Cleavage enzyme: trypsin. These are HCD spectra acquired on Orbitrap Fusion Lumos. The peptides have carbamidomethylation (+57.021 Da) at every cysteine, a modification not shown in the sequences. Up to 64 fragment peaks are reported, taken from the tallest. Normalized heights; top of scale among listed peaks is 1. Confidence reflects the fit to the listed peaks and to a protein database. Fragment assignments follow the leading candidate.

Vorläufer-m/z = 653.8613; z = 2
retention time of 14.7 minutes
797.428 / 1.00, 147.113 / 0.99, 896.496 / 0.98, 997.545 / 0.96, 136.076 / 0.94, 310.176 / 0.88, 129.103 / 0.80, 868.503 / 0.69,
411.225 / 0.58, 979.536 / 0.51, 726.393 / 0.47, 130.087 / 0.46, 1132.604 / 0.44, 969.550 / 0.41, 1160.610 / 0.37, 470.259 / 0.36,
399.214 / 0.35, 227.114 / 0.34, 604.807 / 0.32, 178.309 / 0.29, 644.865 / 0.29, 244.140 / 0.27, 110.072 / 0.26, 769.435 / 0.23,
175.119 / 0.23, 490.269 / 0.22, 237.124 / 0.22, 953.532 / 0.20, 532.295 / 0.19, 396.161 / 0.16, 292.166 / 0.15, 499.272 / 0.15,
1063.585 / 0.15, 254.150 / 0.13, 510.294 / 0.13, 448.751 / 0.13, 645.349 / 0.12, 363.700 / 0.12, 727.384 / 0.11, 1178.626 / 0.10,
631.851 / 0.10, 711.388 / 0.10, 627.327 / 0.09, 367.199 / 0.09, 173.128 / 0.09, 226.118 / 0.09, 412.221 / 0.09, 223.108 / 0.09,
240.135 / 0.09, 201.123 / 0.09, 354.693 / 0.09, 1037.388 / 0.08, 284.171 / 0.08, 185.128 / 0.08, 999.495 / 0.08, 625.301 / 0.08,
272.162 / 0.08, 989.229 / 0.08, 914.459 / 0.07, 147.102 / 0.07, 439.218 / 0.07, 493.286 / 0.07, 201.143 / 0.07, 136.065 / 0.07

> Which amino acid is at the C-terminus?
Lysine, written K.

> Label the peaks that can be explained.
y1	147.113
y2	310.176
y3	411.225
y4	510.294
y10	1063.585
y10++	532.295
b2	244.140
b6	627.327
b7	726.393
b7++	363.700
b8	797.428
b8++	399.214
b9	896.496
b9++	448.751
b10	997.545
b10++	499.272
b11	1160.610
y1-H2O	129.103
y1-NH3	130.087
y2-H2O	292.166
b2-NH3	227.114
b7-H2O++	354.693
b10-H2O	979.536
b10-H2O++	490.269
a8	769.435
a9	868.503
a10	969.550
parent-NH3++	645.349
int TV-CO	173.128
int TV	201.123
int PQ	226.118
int TVA-H2O	254.150
int TVA	272.162
imm(Y)	136.076

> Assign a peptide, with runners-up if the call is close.
SRPQGTVAVTYK
Estimated confidence: 99%

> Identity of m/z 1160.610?
That's b11 at m/z 1160.610, in other words the first 11 residues (SRPQGTVAVTY), charge 1+.